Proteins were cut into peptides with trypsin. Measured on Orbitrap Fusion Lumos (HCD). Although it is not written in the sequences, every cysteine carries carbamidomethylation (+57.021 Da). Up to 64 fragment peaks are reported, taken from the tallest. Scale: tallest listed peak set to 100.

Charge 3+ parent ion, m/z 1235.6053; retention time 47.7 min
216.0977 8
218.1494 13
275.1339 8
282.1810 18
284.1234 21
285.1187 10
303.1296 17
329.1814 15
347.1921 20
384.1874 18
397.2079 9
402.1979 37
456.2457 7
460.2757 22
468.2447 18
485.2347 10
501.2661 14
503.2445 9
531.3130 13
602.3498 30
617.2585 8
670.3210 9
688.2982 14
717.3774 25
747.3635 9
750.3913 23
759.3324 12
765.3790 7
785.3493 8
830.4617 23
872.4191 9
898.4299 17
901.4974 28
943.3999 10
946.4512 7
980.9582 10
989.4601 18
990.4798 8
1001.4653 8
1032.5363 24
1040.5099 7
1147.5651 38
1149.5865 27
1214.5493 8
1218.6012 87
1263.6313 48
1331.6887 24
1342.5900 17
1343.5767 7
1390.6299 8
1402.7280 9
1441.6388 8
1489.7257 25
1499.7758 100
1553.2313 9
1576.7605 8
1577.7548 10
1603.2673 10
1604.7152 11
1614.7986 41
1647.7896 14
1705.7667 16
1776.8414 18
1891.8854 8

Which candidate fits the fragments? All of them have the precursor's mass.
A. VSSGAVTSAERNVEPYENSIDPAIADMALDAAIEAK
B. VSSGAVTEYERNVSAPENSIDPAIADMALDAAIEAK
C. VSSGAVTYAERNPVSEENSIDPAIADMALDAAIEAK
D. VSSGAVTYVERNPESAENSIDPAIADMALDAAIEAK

D

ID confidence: near certain, 99%
Peaks accounted for:
| m/z | ion |
|---|---|
| 216.0977 | int(SGA) |
| 218.1494 | y2 |
| 282.1810 | int(PAI) |
| 284.1234 | int(DPA) |
| 303.1296 | int(SSGA) |
| 329.1814 | y3-H2O |
| 347.1921 | y3 |
| 384.1874 | b5-H2O |
| 397.2079 | int(IDPA) |
| 402.1979 | b5 |
| 460.2757 | y4 |
| 468.2447 | int(PAIAD) |
| 501.2661 | b6 |
| 531.3130 | y5 |
| 602.3498 | y6 |
| 717.3774 | y7 |
| 747.3635 | b8-H2O |
| 750.3913 | y15^2 |
| 765.3790 | b8 |
| 830.4617 | y8 |
| 901.4974 | y9 |
| 989.4601 | b19^2 |
| 1032.5363 | y10 |
| 1147.5651 | y11 |
| 1149.5865 | b11 |
| 1218.6012 | y12 |
| 1263.6313 | b12 |
| 1331.6887 | y13 |
| 1402.7280 | y14 |
| 1489.7257 | b14 |
| 1499.7758 | y15 |
| 1576.7605 | b15 |
| 1577.7548 | b15 M+1 |
| 1614.7986 | y16 |
| 1647.7896 | b16 |
| 1776.8414 | b17 |